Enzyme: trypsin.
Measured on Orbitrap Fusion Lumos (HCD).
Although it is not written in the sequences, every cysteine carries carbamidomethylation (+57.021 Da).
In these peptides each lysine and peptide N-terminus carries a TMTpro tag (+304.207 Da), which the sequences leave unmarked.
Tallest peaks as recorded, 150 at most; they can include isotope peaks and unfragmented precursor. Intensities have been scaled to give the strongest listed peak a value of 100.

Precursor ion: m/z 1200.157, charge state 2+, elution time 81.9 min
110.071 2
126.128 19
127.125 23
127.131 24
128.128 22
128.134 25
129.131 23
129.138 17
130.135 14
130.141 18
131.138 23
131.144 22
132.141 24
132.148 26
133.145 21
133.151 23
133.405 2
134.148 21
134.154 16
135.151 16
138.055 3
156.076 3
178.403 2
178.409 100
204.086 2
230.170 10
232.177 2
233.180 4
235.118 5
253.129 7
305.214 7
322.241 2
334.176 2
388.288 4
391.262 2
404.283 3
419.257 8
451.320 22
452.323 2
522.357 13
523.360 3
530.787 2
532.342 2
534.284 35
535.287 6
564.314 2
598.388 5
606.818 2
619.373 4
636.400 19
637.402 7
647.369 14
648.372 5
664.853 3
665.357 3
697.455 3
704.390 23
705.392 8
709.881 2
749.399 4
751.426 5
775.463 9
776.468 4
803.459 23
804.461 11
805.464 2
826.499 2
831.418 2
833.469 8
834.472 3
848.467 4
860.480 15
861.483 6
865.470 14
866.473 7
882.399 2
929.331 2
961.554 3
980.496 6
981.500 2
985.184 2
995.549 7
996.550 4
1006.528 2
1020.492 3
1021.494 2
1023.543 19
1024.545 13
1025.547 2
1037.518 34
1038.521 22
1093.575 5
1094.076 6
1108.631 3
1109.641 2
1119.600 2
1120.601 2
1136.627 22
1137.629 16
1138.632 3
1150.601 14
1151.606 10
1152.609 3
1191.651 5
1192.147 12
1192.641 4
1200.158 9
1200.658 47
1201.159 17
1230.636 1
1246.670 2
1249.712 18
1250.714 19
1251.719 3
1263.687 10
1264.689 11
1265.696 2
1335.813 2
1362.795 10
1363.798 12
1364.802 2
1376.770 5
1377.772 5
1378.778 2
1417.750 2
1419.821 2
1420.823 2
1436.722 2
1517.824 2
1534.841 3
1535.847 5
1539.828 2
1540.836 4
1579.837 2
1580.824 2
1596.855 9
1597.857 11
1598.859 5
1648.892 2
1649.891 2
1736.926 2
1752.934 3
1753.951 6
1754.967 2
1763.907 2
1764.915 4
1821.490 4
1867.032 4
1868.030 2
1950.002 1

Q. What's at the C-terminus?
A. That is lysine (K).

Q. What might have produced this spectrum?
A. NDLGVGYLLIGDNDNAK
Certainty: 0.99

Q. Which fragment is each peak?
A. 451.320 [y1 +K], 522.357 [y2 +A], 636.400 [y3 +N], 751.426 [y4 +D], 865.470 [y5 +N], 980.496 [y6 +D], 1037.518 [y7 +G], 1150.601 [y8 +I], 1263.687 [y9 +L], 1376.770 [y10 +L], 1539.828 [y11 +Y], 1596.855 [y12 +G], 848.467 [y13²⁺ +V], 1752.934 [y14 +G], 419.257 [b1 +N], 534.284 [b2 +D], 647.369 [b3 +L], 704.390 [b4 +G], 803.459 [b5 +V], 860.480 [b6 +G], 1023.543 [b7 +Y], 1136.627 [b8 +L], 1249.712 [b9 +L], 1362.795 [b10 +I], 1419.821 [b11 +G], 1534.841 [b12 +D], 1648.892 [b13 +N], 1763.907 [b14 +D], 1020.492 [y7-NH3], 1246.670 [y9-NH3], 1579.837 [y12-NH3], 1119.600 [b8-NH3], 1517.824 [b12-NH3], 391.262 [a1], 619.373 [a3], 775.463 [a5], 995.549 [a7], 1108.631 [a8], 1191.651 [precursor-NH3²⁺], 1200.158 [precursor²⁺], 334.176 [int. GYL], 305.214 [whole tag], 126.128 [reporter], 127.125 [reporter], 127.131 [reporter], 128.128 [reporter], 128.134 [reporter], 129.131 [reporter], 129.138 [reporter], 130.135 [reporter], 130.141 [reporter], 131.138 [reporter], 131.144 [reporter], 132.141 [reporter], 132.148 [reporter], 133.145 [reporter], 133.151 [reporter], 134.148 [reporter], 134.154 [reporter], 135.151 [reporter], 452.323 [y1 13C], 523.360 [y2 13C], 535.287 [b2 13C], 637.402 [y3 13C], 648.372 [b3 13C], 705.392 [b4 13C], 776.468 [a5 13C], 804.461 [b5 13C], 805.464 [b5 13C2], 861.483 [b6 13C], 866.473 [y5 13C], 981.500 [y6 13C], 996.550 [a7 13C], 1021.494 [y7-NH3 13C], 1024.545 [b7 13C], 1025.547 [b7 13C2], 1038.521 [y7 13C], 1109.641 [a8 13C], 1120.601 [b8-NH3 13C], 1137.629 [b8 13C], 1138.632 [b8 13C2], 1151.606 [y8 13C], 1152.609 [y8 13C2], 1192.147 [precursor-NH3²⁺ 13C], 1192.641 [precursor-NH3²⁺ 13C2], 1250.714 [b9 13C], 1251.719 [b9 13C2], 1264.689 [y9 13C], 1265.696 [y9 13C2], 1363.798 [b10 13C], 1364.802 [b10 13C2], 1377.772 [y10 13C], 1378.778 [y10 13C2], 1420.823 [b11 13C], 1535.847 [b12 13C], 1540.836 [y11 13C], 1597.857 [y12 13C], 1598.859 [y12 13C2], 1649.891 [b13 13C], 1764.915 [b14 13C]

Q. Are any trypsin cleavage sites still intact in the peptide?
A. Missed sites: 0.

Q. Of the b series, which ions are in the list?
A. b1, b2, b3, b4, b5, b6, b7, b8, b9, b10, b11, b12, b13 and b14.